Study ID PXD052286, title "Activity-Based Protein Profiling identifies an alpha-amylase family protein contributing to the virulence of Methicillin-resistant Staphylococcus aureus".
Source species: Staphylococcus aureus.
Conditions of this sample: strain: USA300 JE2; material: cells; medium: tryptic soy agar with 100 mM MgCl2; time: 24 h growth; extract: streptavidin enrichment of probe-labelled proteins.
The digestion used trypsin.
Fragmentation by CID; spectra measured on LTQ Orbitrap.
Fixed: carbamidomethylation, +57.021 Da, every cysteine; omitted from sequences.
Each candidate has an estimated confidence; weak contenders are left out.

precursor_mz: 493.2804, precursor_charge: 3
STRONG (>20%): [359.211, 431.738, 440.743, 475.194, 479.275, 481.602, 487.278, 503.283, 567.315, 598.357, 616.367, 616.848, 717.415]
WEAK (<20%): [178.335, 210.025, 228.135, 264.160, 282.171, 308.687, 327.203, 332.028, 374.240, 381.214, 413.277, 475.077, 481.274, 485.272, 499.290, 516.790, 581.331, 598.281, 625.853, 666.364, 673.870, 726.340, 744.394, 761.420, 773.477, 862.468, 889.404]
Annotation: b2 = 228.14 | y5++ = 308.69 | b3 = 327.20 | y6++ = 359.21 | y3 = 374.24 | y7-H2O++ = 431.74 | y7++ = 440.74 | b5-H2O = 481.27 | y4-H2O = 485.27 | parent-H2O+++ = 487.28 | b5 = 499.29 | y4 = 503.28 | y9-H2O++ = 516.79 | y10-H2O++ = 567.32 | b6-NH3 = 581.33 | b6 = 598.36 | y5 = 616.37 | y11-H2O++ = 616.85 | y11++ = 625.85 | y12-H2O++ = 673.87 | y6 = 717.42 | b7-NH3 = 744.39 | b7 = 761.42 | b8 = 862.47
First choice: LNVTAVYTIEQVK 99%
Explained intensity: 65% | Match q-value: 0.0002 | Observed mass: 1476.819 Da